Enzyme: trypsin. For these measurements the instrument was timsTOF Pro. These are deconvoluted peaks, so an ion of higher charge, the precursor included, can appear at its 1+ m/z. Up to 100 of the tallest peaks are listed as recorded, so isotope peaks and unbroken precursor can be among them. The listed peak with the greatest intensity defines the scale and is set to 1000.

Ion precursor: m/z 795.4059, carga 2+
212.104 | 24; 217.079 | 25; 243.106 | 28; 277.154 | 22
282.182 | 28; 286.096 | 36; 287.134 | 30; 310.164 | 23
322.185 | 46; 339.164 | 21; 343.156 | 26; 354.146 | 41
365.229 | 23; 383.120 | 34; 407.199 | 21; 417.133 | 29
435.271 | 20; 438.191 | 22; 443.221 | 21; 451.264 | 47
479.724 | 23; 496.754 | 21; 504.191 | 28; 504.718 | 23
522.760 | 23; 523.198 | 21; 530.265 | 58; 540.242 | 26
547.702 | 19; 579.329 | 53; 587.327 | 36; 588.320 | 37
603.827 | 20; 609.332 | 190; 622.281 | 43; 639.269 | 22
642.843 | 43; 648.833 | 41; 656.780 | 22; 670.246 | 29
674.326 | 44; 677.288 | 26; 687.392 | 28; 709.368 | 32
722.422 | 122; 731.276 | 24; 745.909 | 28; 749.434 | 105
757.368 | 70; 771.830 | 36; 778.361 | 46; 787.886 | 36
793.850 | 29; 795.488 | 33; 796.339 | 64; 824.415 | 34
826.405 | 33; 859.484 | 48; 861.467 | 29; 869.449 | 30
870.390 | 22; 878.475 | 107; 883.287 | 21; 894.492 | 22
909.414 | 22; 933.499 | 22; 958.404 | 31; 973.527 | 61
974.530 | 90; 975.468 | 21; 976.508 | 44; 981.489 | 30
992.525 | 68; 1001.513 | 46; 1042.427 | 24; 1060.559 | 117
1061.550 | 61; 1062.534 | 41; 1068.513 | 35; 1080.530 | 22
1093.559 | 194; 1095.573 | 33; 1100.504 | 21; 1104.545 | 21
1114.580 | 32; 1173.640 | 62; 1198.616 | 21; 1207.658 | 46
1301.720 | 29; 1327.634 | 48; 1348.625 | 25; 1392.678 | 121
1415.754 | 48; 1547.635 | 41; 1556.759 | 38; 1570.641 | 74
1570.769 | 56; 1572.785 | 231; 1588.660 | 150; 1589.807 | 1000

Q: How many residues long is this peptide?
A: 14 residues long.

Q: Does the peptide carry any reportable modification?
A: No reportable modification.

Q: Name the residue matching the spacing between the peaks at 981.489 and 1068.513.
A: The separation is 87.024, consistent with serine (S) at residue mass 87.032.

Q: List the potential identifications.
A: SSNQLSNHISSLFR
Match confidence: 0.99

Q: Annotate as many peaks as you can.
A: 322.185 -> y2 | 435.271 -> y3 | 609.332 -> y5 | 722.422 -> y6 | 859.484 -> y7 | 973.527 -> y8 | 1060.559 -> y9 | 1173.640 -> y10 | 587.327 -> y10(2+) | 1301.720 -> y11 | 1415.754 -> y12 | 530.265 -> b5 | 981.489 -> b9 | 1068.513 -> b10 | 642.843 -> y11-NH3(2+) | 1589.807 -> parent

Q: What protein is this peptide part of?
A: Glucose-6-phosphate 1-dehydrogenase 2 (G6pd2, P97324), residues 179 to 192; number of other genes with the same peptide: 1.

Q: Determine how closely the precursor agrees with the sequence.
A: A theoretical m/z of 795.4052 puts the error at +0.9 ppm.

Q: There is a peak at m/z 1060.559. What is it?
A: You are looking at y9 at m/z 1060.559, which corresponds to the last 9 residues (SNHISSLFR), charge 1+.

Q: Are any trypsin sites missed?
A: It has none.